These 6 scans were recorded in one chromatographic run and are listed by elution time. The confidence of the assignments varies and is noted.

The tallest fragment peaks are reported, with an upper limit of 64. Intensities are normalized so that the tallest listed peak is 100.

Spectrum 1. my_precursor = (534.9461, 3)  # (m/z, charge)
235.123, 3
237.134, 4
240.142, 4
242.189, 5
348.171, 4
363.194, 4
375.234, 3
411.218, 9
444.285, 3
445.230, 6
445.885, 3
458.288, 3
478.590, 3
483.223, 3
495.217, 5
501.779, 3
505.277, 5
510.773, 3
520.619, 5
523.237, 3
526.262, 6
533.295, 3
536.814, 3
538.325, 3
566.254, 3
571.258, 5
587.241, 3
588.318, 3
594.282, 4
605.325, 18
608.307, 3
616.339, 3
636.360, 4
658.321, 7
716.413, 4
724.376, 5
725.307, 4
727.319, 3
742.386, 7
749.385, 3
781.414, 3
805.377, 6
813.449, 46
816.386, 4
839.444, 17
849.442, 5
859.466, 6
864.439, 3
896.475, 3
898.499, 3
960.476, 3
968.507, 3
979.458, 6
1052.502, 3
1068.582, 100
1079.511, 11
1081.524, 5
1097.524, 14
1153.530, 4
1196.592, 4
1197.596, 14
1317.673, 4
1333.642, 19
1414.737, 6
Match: (cam)-LVHVEEPHTETVR - weak, 60%; or LVH(cam)VEEPHTETVR - very weak, 15%; or something unlisted - very weak, 25%
Observed mass: 1601.816 Da
What each peak is (first sequence): {"242.189": "a2", "375.234": "y3", "411.218": "y7-H2O^2", "495.217": "internal HVEE", "566.254": "internal PHTET", "605.325": "y5", "658.321": "y11-H2O^2", "724.376": "y6-H2O", "742.386": "y6", "839.444": "y7", "1079.511": "y9-H2O", "1097.524": "y9", "1196.592": "y10", "1333.642": "y11"}

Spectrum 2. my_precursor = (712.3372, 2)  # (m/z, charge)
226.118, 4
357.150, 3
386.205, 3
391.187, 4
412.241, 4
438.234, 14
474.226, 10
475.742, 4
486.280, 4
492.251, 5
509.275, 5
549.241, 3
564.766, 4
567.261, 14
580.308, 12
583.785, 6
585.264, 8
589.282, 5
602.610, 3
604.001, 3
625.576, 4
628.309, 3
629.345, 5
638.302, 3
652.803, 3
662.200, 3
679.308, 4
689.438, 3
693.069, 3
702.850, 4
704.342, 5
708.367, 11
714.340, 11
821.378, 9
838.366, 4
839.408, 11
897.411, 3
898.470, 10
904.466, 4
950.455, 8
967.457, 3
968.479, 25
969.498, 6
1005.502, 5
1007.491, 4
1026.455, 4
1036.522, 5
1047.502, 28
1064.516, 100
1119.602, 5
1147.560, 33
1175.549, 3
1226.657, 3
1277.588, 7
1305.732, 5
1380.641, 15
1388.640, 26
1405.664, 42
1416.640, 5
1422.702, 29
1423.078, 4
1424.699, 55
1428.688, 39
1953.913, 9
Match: EFT(-h2o)PQMQAAYQK - strong, 85%; or something unlisted - very weak, 15%
Monoisotopic mass: 1422.6602 Da | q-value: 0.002 | Observed mass: 1422.660 Da | Residues whose order the peaks leave open: E1-F2, Y10-K12
What each peak is: {"438.234": "y3", "509.275": "y4", "567.261": "b5-H2O", "580.308": "y5", "585.264": "b5", "708.367": "y6", "839.408": "y7", "967.457": "y8", "1047.502": "y9-NH3", "1064.516": "y9", "1147.560": "y10", "1277.588": "y11-NH3"}

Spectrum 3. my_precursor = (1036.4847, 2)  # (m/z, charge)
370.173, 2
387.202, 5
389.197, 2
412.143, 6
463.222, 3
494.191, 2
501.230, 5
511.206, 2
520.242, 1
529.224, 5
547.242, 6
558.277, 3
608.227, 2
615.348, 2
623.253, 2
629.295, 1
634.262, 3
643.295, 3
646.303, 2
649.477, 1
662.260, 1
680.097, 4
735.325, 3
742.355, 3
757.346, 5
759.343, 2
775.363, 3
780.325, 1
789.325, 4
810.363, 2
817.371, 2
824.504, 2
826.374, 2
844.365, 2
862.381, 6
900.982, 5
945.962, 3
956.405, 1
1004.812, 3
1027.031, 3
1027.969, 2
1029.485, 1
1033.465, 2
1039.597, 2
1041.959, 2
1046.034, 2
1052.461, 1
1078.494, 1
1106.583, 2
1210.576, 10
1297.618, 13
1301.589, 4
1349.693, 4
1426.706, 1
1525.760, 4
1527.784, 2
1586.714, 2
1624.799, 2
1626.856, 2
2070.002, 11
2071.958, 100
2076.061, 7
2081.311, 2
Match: SEGSSVN(deam)LSPPLEQC(cam)VPDR - strong, 90%
Monoisotopic mass: 2070.9528 Da | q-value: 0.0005 | Observed mass: 2070.955 Da | Residues whose order the peaks leave open: S1-S5, P10-Q14, P17-R19
What each peak is: {"370.173": "y3-NH3", "387.202": "y3", "529.224": "b6-H2O", "547.242": "b6", "646.303": "y5", "662.260": "b7", "757.346": "b8-H2O", "775.363": "b8", "844.365": "b9-H2O", "862.381": "b9", "1027.969": "prec-NH3^2", "1210.576": "y10", "1297.618": "y11", "1525.760": "y13", "1586.714": "b15", "1624.799": "y14", "2071.958": "prec"}

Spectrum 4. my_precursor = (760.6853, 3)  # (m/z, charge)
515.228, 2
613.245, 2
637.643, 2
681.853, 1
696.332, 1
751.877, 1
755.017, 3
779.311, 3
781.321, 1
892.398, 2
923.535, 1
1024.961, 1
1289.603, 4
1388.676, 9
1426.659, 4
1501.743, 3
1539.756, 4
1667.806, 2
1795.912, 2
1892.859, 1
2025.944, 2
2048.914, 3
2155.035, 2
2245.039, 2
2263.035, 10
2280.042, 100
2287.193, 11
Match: C(cam)LNN(-nh3)QQLHFLHIGSC(cam)QDGR - very weak, 30%; or C(cam)LN(-nh3)NQQLHFLHIGSC(cam)QDGR - very weak, 25%; or C(cam)LNNQ(-nh3)QLHFLHIGSC(cam)QDGR - very weak, 15%; or something unlisted - very weak, 30%
Observed mass: 2279.034 Da
What each peak is (first sequence): {"515.228": "y9^2", "613.245": "b5", "755.017": "prec-NH3^3", "779.311": "y7", "892.398": "y8", "1024.961": "b17^2", "1289.603": "y11", "1388.676": "b11", "1426.659": "y12", "1501.743": "b12", "1539.756": "y13", "1667.806": "y14", "1892.859": "y16", "2048.914": "b17", "2280.042": "prec"}

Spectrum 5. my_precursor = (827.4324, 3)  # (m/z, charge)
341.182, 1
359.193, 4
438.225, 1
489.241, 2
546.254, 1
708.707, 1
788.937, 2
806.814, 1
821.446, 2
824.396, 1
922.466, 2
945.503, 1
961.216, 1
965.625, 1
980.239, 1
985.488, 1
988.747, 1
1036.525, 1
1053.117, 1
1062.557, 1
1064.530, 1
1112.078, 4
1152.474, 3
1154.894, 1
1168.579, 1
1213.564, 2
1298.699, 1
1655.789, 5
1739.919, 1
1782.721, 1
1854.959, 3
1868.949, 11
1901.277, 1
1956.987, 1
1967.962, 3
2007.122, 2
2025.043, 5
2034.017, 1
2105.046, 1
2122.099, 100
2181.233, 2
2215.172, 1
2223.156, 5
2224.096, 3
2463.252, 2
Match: SGLTPGVEYVYTIQVLRDGQER - strong, 90%
Monoisotopic mass: 2479.2707 Da | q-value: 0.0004 | Observed mass: 2479.275 Da | Residues whose order the peaks leave open: S1-L3, G6-V7, V10-D18, G19-R22
What each peak is: {"341.182": "b4-H2O", "359.193": "b4", "489.241": "y4", "546.254": "internal PGVEY", "788.937": "y13^2", "985.488": "b10-H2O", "1112.078": "y19^2", "1739.919": "y14", "1868.949": "y15", "2025.043": "y17", "2105.046": "y18-NH3", "2122.099": "y18", "2223.156": "y19"}

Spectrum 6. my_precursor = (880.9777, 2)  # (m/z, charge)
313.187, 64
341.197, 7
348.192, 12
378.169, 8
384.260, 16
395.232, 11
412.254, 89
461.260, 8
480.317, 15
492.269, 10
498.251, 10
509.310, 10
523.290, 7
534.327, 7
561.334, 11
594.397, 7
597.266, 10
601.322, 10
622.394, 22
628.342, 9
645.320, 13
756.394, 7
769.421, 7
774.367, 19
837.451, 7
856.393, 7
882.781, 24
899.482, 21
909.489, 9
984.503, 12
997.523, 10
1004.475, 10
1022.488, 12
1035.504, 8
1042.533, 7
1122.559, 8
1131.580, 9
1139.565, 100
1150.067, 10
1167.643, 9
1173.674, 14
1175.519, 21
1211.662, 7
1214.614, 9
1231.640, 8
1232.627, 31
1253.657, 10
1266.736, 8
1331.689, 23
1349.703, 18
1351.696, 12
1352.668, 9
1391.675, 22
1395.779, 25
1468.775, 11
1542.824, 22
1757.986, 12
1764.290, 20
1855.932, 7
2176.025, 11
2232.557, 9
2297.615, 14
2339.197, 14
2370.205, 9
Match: AQLVPLPPSTYVEFTV - strong, 90%
Monoisotopic mass: 1759.9396 Da | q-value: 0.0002 | Observed mass: 1759.941 Da | Residues whose order the peaks leave open: A1-L3, P7-Y11, V12-F14, T15-V16
What each peak is: {"313.187": "b3", "348.192": "y3-H2O", "378.169": "internal EFT", "384.260": "a4", "395.232": "b4-NH3", "412.254": "b4", "509.310": "b5", "594.397": "a6", "622.394": "b6", "1139.565": "y10", "1167.643": "b11", "1331.689": "y12-H2O", "1349.703": "y12", "1542.824": "b14"}

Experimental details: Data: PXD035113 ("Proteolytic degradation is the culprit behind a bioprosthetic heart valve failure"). Species of origin: Homo sapiens. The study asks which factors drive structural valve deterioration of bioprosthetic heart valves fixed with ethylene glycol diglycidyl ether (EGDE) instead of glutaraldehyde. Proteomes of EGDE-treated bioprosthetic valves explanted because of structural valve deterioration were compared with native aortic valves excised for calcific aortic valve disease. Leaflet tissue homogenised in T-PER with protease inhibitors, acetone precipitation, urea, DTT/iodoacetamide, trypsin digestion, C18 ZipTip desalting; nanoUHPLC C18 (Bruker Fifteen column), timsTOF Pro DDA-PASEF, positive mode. The protease here was trypsin.